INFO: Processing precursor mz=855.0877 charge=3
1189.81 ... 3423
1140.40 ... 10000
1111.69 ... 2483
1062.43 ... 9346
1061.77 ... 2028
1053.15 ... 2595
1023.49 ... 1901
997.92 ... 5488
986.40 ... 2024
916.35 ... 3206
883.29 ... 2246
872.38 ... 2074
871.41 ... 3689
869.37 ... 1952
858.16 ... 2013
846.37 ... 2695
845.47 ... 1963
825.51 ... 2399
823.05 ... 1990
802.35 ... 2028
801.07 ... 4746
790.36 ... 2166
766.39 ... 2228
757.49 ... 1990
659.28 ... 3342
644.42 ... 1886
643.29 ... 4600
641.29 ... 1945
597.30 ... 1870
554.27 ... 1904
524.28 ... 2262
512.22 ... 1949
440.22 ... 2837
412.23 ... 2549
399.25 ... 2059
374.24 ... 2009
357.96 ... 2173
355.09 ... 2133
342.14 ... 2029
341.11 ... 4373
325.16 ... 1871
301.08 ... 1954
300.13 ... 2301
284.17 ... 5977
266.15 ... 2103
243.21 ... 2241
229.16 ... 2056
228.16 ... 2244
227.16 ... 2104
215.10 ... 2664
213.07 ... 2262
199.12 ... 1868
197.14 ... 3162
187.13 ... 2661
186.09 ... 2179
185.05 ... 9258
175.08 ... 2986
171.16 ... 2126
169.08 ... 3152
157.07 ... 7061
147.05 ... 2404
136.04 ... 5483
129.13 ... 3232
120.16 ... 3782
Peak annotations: none made
Rank 1: unidentified
Observed mass: 2562.241 Da

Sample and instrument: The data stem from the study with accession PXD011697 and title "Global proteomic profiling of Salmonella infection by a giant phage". Source organism: Salmonella phage SPN3US. The protease used was trypsin. Acquired on Orbitrap Fusion Lumos. Expect fragment mass errors of up to 0.5 m/z.